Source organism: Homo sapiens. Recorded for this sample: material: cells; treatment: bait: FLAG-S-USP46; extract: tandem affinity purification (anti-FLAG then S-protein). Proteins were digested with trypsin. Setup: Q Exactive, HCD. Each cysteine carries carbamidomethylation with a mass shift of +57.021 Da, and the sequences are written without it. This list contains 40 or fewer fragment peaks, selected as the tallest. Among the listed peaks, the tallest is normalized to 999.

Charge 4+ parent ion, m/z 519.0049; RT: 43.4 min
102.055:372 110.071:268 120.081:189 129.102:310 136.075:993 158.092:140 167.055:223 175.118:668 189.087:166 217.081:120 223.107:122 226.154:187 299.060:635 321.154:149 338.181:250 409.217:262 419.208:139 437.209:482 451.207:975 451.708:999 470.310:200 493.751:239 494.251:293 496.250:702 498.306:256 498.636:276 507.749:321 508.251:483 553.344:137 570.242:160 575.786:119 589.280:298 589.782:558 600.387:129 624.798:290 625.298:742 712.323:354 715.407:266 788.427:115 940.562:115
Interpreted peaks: 175.118 (y1); 338.181 (y2); 409.217 (y3); 496.250 (y4); 625.298 (y5); 712.323 (y6); 570.242 (b4); 451.207 (b7²⁺); 507.749 (b8²⁺); 589.280 (b9²⁺); 624.798 (b10²⁺); 158.092 (y1-NH3); 321.154 (y2-NH3); 189.087 (int(SE-CO)); 217.081 (int(SE)); 102.055 (imm E); 110.071 (imm H); 136.075 (imm Y); 451.708 (b7²⁺+i)
Matches:
#1 RHEM(ox)PPHIYAISESAYR (confident, 99%)
Mods: oxidation on M4 | Theoretical neutral mass: 2071.9898 Da | Explained intensity: 60% | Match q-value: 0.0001 | Protein match: Myosin-10 (MYH10, P35580) | Protein positions: 147-163 | Organism: Homo sapiens